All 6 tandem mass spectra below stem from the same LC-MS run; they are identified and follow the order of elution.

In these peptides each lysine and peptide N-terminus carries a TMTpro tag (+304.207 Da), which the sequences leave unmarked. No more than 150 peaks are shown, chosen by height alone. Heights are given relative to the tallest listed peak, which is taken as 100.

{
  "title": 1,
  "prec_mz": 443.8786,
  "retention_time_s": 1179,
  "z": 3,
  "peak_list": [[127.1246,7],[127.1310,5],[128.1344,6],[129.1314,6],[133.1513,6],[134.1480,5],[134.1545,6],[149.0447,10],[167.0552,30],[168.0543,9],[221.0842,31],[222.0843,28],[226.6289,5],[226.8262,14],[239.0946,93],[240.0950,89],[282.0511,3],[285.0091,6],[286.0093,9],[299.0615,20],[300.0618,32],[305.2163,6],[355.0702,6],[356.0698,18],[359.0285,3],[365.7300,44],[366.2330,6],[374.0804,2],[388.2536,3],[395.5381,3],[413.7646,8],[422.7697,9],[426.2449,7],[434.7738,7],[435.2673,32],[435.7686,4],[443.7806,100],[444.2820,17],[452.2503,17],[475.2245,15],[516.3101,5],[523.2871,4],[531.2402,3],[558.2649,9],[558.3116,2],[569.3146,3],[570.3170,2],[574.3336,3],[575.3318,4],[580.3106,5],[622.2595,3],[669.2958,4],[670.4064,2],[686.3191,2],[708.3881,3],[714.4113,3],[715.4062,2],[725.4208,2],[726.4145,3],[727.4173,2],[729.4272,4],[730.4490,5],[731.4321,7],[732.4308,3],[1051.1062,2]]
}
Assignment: M[Oxidation]AGQM[Oxidation]GNER
Match confidence: strong, 90%
Peak identities: 127.12 = reporter, 127.13 = reporter, 128.13 = reporter, 129.13 = reporter, 133.15 = reporter, 134.15 = reporter, 134.15 = reporter, 305.22 = intact tag, 452.25 = b1, 475.22 = y4, 516.31 = b3-CH4SO, 523.29 = b2, 558.26 = y5-CH4SO, 580.31 = b3, 622.26 = y5, 686.32 = y6-CH4SO

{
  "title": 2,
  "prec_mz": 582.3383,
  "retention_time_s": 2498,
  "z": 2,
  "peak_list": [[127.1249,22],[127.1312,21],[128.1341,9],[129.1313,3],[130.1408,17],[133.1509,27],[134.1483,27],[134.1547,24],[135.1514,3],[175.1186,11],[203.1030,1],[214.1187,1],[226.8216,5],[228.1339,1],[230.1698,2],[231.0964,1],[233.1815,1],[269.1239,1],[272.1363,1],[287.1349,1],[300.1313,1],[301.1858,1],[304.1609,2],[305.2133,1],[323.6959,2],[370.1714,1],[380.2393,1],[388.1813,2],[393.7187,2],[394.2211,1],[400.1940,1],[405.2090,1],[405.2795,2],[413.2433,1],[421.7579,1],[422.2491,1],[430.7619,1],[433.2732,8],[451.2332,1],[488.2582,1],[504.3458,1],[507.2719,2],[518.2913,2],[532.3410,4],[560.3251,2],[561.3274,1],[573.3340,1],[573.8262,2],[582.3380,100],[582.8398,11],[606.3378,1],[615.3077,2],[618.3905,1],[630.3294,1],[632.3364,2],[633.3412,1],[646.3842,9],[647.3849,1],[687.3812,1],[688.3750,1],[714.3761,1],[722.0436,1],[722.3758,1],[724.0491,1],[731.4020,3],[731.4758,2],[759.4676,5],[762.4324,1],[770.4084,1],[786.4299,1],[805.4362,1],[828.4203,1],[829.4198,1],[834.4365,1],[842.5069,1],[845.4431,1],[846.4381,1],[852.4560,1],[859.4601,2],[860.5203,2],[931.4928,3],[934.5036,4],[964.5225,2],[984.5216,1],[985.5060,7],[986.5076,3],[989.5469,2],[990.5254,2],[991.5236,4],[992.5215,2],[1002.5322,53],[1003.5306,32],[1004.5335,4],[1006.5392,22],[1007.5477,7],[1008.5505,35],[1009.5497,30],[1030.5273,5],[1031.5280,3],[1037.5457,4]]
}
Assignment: QVNLTER
Match confidence: very strong, 99%
Peak identities: 127.12 = reporter, 127.13 = reporter, 128.13 = reporter, 129.13 = reporter, 130.14 = reporter, 133.15 = reporter, 134.15 = reporter, 134.15 = reporter, 135.15 = reporter, 175.12 = y1, 287.13 = y2-NH3, 304.16 = y2, 305.21 = intact tag, 388.18 = y3-NH3, 405.21 = y3, 405.28 = a1, 433.27 = b1, 504.35 = a2, 518.29 = y4, 532.34 = b2, 573.33 = precursor-H2O++, 573.83 = precursor-NH3++, 582.34 = precursor++, 582.84 = precursor++ isotope, 615.31 = y5-NH3, 618.39 = a3, 632.34 = y5, 633.34 = y5 isotope, 646.38 = b3, 647.38 = b3 isotope, 714.38 = y6-NH3, 731.40 = y6, 731.48 = a4, 759.47 = b4, 842.51 = b5-H2O, 860.52 = b5
Another precursor seems to contribute: SDVQAAKDDAARANQR, 4+, precursor 581.82. Ions: 488.26 = y4, 507.27 = b2, 606.34 = b3, 786.43 = y7, 805.44 = b5

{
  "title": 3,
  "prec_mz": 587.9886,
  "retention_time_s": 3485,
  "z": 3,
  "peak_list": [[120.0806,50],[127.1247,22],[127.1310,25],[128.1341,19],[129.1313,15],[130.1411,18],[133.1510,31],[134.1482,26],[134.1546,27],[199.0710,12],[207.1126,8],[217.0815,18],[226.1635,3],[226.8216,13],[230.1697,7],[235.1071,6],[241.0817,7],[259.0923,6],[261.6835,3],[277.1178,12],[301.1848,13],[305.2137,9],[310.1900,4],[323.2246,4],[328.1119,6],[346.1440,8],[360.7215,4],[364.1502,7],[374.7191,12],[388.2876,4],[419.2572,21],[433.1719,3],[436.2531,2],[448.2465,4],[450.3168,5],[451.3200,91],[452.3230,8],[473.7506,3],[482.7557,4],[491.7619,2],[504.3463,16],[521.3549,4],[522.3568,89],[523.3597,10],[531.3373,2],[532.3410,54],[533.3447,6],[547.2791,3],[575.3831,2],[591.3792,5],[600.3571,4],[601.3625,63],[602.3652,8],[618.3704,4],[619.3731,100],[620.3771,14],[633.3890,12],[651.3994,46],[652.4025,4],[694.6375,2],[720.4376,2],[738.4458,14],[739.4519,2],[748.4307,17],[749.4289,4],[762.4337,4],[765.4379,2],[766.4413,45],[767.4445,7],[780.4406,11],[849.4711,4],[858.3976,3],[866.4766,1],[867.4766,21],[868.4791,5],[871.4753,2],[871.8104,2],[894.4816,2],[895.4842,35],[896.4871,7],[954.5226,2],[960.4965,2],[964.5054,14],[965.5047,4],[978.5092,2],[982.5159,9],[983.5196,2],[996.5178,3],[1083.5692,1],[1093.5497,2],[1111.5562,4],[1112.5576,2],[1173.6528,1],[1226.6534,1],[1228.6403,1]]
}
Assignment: GGISFESEEAK
Match confidence: very strong, 99%
Peak identities: 120.08 = immonium F, 127.12 = reporter, 127.13 = reporter, 128.13 = reporter, 129.13 = reporter, 130.14 = reporter, 133.15 = reporter, 134.15 = reporter, 134.15 = reporter, 199.07 = int(ES-H2O), 207.11 = int(SF-CO), 217.08 = int(ES), 226.16 = y1++, 235.11 = int(SF), 241.08 = int(EE-H2O), 259.09 = int(EE), 261.68 = y2++, 277.12 = int(FE), 305.21 = intact tag, 364.15 = int(SFE), 419.26 = b2, 451.32 = y1, 452.32 = y1 isotope, 504.35 = a3, 522.36 = y2, 523.36 = y2 isotope, 532.34 = b3, 533.34 = b3 isotope, 591.38 = a4, 601.36 = b4-H2O, 602.37 = b4-H2O isotope, 619.37 = b4, 620.38 = b4 isotope, 633.39 = y3-H2O, 651.40 = y3, 652.40 = y3 isotope, 738.45 = a5, 739.45 = a5 isotope, 748.43 = b5-H2O, 749.43 = b5-H2O isotope, 762.43 = y4-H2O, 766.44 = b5, 767.44 = b5 isotope, 780.44 = y4, 849.47 = y5-H2O, 867.48 = y5, 868.48 = y5 isotope, 895.48 = b6, 896.49 = b6 isotope, 954.52 = a7, 964.51 = b7-H2O, 965.50 = b7-H2O isotope, 978.51 = y6-H2O, 982.52 = b7, 983.52 = b7 isotope, 996.52 = y6, 1083.57 = a8, 1093.55 = b8-H2O, 1111.56 = b8, 1112.56 = b8 isotope

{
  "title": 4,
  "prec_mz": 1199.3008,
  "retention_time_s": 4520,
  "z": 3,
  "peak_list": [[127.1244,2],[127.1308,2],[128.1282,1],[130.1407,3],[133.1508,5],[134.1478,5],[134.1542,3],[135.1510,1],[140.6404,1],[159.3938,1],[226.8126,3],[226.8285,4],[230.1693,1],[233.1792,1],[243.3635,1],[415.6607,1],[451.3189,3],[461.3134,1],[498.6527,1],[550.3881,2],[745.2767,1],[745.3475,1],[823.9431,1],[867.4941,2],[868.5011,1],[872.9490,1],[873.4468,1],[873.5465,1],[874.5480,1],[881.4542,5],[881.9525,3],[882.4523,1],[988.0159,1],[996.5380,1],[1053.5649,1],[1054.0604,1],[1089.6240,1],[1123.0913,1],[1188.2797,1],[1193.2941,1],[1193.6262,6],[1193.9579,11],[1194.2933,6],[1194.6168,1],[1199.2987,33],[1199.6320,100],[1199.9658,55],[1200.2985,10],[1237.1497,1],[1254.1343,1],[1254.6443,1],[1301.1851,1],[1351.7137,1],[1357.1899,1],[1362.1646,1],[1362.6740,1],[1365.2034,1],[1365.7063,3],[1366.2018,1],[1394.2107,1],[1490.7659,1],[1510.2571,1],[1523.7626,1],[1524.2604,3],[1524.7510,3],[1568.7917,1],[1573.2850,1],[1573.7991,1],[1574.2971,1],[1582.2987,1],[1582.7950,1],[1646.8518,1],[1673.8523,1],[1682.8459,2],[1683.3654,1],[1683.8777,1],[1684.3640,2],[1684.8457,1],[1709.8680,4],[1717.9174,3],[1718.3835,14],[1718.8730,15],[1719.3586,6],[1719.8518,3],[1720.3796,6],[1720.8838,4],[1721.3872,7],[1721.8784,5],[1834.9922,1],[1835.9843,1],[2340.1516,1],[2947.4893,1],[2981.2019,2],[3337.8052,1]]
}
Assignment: RAVIESENSAERDQLLENLQEGMEVK
Match confidence: strong, 90%
Peak identities: 127.12 = reporter, 127.13 = reporter, 128.13 = reporter, 130.14 = reporter, 133.15 = reporter, 134.15 = reporter, 134.15 = reporter, 135.15 = reporter, 451.32 = y1, 461.31 = b1, 550.39 = y2, 823.94 = b12++, 867.49 = y5, 868.50 = y5 isotope, 872.95 = b13-NH3++, 873.45 = b13-NH3++ isotope, 873.55 = b5, 874.55 = b5 isotope, 881.45 = b13++, 881.95 = b13++ isotope, 882.45 = b13++ 2nd isotope, 996.54 = y6, 1053.56 = y15++, 1054.06 = y15++ isotope, 1089.62 = b7, 1123.09 = b17++, 1193.29 = precursor-H2O+++, 1193.63 = precursor-NH3+++, 1193.96 = precursor-NH3+++ isotope, 1194.29 = precursor-NH3+++ 2nd isotope, 1199.30 = precursor+++, 1199.63 = precursor+++ isotope, 1199.97 = precursor+++ 2nd isotope, 1200.30 = precursor+++ 3rd isotope, 1254.13 = y19++, 1254.64 = y19++ isotope, 1351.71 = y9, 1362.16 = y21++, 1362.67 = y21++ isotope, 1365.20 = b21++, 1365.71 = b21++ isotope, 1366.20 = b21++ 2nd isotope, 1490.77 = b11, 1523.76 = b24++, 1524.26 = y24-NH3++, 1524.75 = y24-NH3++ isotope, 1573.29 = b25++, 1573.80 = b25++ isotope, 1574.30 = b25++ 2nd isotope, 1646.85 = b12, 1834.99 = y13, 1835.98 = y13 isotope, 2947.49 = y23-H2O

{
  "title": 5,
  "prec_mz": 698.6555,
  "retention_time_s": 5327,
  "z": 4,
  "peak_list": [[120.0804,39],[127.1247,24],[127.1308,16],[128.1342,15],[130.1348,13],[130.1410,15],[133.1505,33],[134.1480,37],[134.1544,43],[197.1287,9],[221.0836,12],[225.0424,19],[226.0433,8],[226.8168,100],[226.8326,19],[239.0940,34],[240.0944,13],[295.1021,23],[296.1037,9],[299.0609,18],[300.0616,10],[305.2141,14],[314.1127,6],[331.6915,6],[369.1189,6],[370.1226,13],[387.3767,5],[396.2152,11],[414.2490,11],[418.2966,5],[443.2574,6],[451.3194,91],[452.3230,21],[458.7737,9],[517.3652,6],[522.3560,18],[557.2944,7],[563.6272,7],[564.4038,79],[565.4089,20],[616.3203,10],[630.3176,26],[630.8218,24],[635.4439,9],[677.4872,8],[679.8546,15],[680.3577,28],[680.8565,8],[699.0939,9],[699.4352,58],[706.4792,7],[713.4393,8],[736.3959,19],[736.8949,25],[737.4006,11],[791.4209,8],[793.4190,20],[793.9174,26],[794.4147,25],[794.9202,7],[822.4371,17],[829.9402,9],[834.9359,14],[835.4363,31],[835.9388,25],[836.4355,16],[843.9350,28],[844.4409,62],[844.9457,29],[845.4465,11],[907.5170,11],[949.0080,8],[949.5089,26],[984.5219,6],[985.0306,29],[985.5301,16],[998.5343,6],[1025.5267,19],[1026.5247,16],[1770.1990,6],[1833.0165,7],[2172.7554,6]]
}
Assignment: TGAQEYAPHVINTPLAFLIK
Match confidence: very strong, 99%
Peak identities: 120.08 = immonium F, 127.12 = reporter, 127.13 = reporter, 128.13 = reporter, 130.13 = reporter, 130.14 = reporter, 133.15 = reporter, 134.15 = reporter, 134.15 = reporter, 305.21 = intact tag, 451.32 = y1, 452.32 = y1 isotope, 564.40 = y2, 565.41 = y2 isotope, 630.32 = b9++, 630.82 = b9++ isotope, 677.49 = y3, 679.85 = b10++, 736.40 = b11++, 736.89 = b11++ isotope, 737.40 = b11++ 2nd isotope, 791.42 = b5, 793.42 = b12++, 793.92 = b12++ isotope, 794.41 = b12++ 2nd isotope, 794.92 = b12++ 3rd isotope, 834.94 = b13-H2O++, 843.94 = b13++, 949.01 = b15++, 984.52 = b16++, 1025.53 = b7, 1026.52 = b7 isotope

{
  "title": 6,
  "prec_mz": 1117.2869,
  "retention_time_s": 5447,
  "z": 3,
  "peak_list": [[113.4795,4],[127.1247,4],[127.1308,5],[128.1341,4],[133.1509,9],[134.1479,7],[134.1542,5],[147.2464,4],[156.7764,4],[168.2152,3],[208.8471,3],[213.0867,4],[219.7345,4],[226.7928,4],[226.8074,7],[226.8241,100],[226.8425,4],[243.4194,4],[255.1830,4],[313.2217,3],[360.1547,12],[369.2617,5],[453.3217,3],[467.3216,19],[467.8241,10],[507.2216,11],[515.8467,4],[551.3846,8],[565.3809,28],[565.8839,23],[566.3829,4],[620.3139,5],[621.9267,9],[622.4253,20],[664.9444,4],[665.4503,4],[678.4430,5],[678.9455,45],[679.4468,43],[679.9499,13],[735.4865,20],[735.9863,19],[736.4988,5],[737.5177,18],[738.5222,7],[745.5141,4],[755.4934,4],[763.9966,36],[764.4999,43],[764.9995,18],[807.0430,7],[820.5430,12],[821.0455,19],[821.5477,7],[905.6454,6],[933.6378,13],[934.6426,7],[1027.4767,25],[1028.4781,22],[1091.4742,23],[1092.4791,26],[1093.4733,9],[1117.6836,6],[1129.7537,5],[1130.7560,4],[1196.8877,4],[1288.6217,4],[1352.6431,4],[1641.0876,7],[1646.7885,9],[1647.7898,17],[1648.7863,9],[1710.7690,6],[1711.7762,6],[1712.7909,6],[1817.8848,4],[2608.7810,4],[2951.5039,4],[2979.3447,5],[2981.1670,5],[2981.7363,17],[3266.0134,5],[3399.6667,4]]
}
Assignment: KPVPVLNIGLPDFFIPQGTQEEM[Oxidation]R
Match confidence: strong, 90%
Peak identities: 127.12 = reporter, 127.13 = reporter, 128.13 = reporter, 133.15 = reporter, 134.15 = reporter, 134.15 = reporter, 360.15 = int(PDF), 369.26 = b1++, 467.32 = b3++, 467.82 = b3++ isotope, 507.22 = int(PDFF), 515.85 = b4++, 565.38 = b5++, 565.88 = b5++ isotope, 566.38 = b5++ 2nd isotope, 621.93 = b6++, 678.95 = b7++, 679.45 = b7++ isotope, 679.95 = b7++ 2nd isotope, 735.49 = b8++, 735.99 = b8++ isotope, 737.52 = b1, 738.52 = b1 isotope, 755.49 = b9-NH3++, 764.00 = b9++, 764.50 = b9++ isotope, 765.00 = b9++ 2nd isotope, 820.54 = b10++, 821.05 = b10++ isotope, 821.55 = b10++ 2nd isotope, 905.65 = a3, 933.64 = b3, 934.64 = b3 isotope, 1027.48 = y9-CH4SO, 1028.48 = y9-CH4SO isotope, 1091.47 = y9, 1092.48 = y9 isotope, 1093.47 = y9 2nd isotope, 1129.75 = b5, 1130.76 = b5 isotope, 1710.77 = y14, 1711.78 = y14 isotope, 1712.79 = y14 2nd isotope

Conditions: The peptides come from proteins digested with trypsin. The instrument in this experiment was Orbitrap Fusion Lumos.